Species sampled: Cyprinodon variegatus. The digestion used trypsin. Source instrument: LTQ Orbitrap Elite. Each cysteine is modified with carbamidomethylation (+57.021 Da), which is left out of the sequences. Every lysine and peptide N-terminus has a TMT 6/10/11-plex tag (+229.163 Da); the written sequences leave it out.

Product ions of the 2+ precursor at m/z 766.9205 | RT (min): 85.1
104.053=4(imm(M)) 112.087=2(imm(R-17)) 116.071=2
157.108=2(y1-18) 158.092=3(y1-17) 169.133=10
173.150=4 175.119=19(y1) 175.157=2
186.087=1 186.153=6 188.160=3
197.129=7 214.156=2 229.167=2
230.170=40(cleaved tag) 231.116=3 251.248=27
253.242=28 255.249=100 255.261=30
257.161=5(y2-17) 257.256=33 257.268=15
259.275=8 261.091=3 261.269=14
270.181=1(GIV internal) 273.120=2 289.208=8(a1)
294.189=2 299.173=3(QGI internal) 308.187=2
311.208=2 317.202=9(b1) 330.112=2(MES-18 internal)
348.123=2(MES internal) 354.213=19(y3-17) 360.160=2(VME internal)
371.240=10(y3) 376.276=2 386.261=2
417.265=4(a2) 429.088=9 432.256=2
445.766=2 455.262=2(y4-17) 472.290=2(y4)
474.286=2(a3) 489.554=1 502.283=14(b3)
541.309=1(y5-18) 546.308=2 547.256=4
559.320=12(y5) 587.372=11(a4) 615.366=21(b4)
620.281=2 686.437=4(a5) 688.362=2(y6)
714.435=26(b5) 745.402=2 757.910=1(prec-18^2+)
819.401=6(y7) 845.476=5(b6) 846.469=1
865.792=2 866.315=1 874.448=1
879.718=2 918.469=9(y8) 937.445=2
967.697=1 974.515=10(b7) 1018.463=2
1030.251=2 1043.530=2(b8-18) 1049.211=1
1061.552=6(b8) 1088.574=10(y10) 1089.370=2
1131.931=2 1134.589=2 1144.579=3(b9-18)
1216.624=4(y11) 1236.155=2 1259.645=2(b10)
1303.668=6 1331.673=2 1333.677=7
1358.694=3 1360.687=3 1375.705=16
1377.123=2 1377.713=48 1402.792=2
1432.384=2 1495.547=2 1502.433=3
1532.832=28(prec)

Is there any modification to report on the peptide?
None.

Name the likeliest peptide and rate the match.
SQGIVMESTPVR
Confidence: 99%

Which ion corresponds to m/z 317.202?
m/z 317.202 is identified as b1, representing the first residue (S), charge 1+.

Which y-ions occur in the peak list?
y1, y3, y4, y5, y6, y7, y8, y10 and y11.